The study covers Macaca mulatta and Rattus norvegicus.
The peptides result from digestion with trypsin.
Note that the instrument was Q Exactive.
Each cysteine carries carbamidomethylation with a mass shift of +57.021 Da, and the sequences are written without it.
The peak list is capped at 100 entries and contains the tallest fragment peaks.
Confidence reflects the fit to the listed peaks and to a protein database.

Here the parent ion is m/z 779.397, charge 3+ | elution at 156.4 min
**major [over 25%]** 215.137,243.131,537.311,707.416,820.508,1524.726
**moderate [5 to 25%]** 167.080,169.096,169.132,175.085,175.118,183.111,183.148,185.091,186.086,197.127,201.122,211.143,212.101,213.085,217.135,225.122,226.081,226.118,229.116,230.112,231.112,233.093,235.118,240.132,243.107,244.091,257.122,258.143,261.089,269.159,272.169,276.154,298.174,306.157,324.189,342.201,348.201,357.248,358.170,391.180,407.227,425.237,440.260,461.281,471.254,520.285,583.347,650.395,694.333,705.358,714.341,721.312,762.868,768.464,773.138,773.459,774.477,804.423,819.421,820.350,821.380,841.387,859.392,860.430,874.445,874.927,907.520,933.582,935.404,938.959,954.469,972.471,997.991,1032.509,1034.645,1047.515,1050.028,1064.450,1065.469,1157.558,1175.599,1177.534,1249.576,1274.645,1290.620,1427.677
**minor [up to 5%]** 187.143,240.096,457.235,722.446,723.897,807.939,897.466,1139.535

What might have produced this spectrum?
ELVTQQLPHLLEDVGCLDEK
Certainty: very high, 99%

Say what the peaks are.
276.154 is y2 +EK, 391.180 is y3 +D, 721.312 is y6 +GCL, 935.404 is y8 +DV, 1064.450 is y9 +E, 1177.534 is y10 +L, 1290.620 is y11 +L, 1427.677 is y12 +H, 714.341 is y12++, 1524.726 is y13 +P, 762.868 is y13++, 997.991 is y17++, 1047.515 is y18++ +V, 243.131 is b2 +EL, 342.201 is b3 +V, 258.143 is y2-H2O, 874.927 is y15-NH3++, 938.959 is y16-NH3++, 225.122 is b2-H2O, 324.189 is b3-H2O, 425.237 is b4-H2O, 215.137 is a2, 348.201 is internal-LPH, 358.170 is internal-TQQ, 457.235 is internal-VTQQ, 461.281 is internal-LPHL, 471.254 is internal-TQQL
Probably co-isolated: EMAGDNKLLGQFTLIGIPPAPR/3 at m/z 780.09, with 175.118 is y1, 261.089 is b2, 272.169 is y2, 440.260 is y4, 537.311 is y5, 650.395 is y6, 707.416 is y7, 859.392 is b8, 933.582 is y9, 972.471 is b9, 1157.558 is b11